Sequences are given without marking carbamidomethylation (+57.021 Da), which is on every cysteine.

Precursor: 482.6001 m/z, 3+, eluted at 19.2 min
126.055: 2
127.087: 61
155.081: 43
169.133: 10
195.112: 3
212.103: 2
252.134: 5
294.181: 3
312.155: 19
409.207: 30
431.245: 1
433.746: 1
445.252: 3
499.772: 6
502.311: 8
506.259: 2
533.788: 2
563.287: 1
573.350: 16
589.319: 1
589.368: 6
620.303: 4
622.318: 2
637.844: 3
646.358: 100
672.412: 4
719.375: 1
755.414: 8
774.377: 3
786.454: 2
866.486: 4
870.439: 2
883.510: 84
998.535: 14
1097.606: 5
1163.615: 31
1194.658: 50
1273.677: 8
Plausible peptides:
  GPPPVDPNVAAQRK - very strong
Modified residues: none; Calculated monoisotopic mass: 1444.7787 Da; Bond coverage: 9 of 13; Protein: Nucleoporin Nup159/Nup146 N-terminal domain-containing protein (SMACR_04904, A0A8S8ZPS7); Location: 1090-1103; Precursor neutral mass: 1444.778 Da
Peak annotations:
127.087: a2
155.081: b2
195.112: int. PP
212.103: int. PN
252.134: b3
294.181: int. PPV
312.155: int. PVD
409.207: int. PPVD
431.245: y12^3+
433.746: y8-17^2+
499.772: y9^2+
502.311: y4
506.259: int. PPPVD
563.287: b6
573.350: y5
589.319: y11-17^2+
620.303: int. PPVDPN
622.318: int. PVDPNV
637.844: y12-17^2+
646.358: y12^2+
672.412: y6
774.377: b8
786.454: y7
866.486: y8-17
883.510: y8
998.535: y9
1097.606: y10
1194.658: y11

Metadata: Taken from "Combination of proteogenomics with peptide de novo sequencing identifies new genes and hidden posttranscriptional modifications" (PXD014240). The sample analysed here came from Sordaria macrospora. The sample: strain: R19027 (wild type); genotype: wild type; genome: PRJNA391581; material: mycelium; time: 7 days; medium: BMM liquid medium; method: trypsin digestion, pH 8. Proteins were cut into peptides with trypsin.